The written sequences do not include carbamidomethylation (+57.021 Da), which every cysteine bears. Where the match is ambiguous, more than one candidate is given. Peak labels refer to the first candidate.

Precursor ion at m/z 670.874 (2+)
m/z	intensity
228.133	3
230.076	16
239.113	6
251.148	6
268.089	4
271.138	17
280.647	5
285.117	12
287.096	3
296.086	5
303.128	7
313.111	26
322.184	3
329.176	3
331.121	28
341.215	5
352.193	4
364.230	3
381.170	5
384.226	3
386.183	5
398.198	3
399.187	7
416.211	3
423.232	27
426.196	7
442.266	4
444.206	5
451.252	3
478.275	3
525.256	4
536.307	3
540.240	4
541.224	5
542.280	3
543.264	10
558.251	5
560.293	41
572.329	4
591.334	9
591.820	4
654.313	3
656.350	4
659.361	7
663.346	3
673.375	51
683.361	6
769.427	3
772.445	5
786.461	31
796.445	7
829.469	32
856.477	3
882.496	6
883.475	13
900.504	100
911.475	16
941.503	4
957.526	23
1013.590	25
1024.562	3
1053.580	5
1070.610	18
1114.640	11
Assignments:
b3 271.138
b4 384.226
y4 572.329
y5 659.361
b8 769.427
y6 772.445
y7 829.469
y8 957.526
y9-NH3 1053.580
y9 1070.610
Peptide call: AAQLQGLSHFLR (99%)
Modifications: none; Elemental formula: C60H97N19O16; Calculated mass: 1339.7361 Da; Share of listed intensity explained: 17%; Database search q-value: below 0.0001; From protein: Aldehyde dehydrogenase family 3 member B1 (Aldh3b1, Q80VQ0); Location: 27-38; Observed mass: 1339.733 Da; Residues the ladder does not order: A1-Q3, H9-R12

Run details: Taxon: Mus musculus. Experimental condition: material: spleen macrophages; health: beta-thalassemia; genotype: Hbbth3/+ (heterozygous beta1/beta2 globin deletion). Proteolysis: trypsin. The peptides were measured on timsTOF Pro 2.